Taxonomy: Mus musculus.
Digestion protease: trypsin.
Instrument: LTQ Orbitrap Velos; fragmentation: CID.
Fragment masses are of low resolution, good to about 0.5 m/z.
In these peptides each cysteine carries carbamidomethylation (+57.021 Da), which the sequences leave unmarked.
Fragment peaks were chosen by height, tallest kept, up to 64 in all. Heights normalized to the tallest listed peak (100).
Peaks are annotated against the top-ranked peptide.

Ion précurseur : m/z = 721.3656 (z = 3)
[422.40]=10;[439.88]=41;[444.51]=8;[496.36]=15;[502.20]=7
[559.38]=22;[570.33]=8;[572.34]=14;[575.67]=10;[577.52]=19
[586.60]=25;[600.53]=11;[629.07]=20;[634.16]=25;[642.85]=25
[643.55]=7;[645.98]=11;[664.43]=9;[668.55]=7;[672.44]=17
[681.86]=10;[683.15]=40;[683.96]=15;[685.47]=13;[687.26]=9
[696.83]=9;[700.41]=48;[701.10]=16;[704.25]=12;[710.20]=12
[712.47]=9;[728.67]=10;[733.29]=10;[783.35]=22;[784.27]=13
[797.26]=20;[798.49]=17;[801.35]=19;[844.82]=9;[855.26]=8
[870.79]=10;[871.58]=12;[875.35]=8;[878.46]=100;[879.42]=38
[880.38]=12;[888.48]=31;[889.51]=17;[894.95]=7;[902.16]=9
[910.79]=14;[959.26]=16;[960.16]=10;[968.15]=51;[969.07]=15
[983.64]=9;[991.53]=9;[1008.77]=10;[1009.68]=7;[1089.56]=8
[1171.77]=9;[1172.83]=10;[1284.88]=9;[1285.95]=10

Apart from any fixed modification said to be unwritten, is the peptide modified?
The answer is no.

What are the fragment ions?
422.40 (y3 +CDK); 559.38 (y4 +H); 672.44 (y5 +L); 801.35 (y6 +E); 888.48 (y7 +S); 733.29 (y13²⁺); 797.26 (y14²⁺ +K); 910.79 (y16²⁺ +NL); 968.15 (y17²⁺ +D); 570.33 (b5); 502.20 (b9²⁺); 1008.77 (b18²⁺); 783.35 (y6-H2O); 983.64 (y8-H2O); 784.27 (y6-H2O M+1); 889.51 (y7 M+1)

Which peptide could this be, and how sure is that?
NLDNLKGTFASLSELHCDK
Match confidence: strong, 90%

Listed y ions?
y3, y4, y5, y6, y7, y13, y14, y16 and y17.

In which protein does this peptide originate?
Hemoglobin subunit beta-2 (Hbb-b2, P02089), residues 78 to 96; number of other genes with the same peptide: 1.